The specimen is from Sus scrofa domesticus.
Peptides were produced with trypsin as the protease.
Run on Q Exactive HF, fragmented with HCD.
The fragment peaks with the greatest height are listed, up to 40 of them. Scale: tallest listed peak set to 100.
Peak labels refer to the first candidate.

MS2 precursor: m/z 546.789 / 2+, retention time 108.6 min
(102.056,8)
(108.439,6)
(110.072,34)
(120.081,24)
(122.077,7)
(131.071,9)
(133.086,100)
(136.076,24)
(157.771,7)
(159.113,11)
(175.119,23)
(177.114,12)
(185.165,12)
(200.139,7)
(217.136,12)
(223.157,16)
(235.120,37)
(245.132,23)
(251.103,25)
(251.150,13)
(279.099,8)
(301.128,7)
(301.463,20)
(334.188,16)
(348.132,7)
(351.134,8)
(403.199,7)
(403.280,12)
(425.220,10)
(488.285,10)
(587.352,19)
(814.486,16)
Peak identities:
175.119: y1
488.285: y4
587.352: y5
814.486: y7
279.099: b2
251.103: a2
102.056: immonium E
136.076: immonium Y
Call: DYNLVEALR (prob. 98%)
Modified residues: none | Formula: C48H77N13O16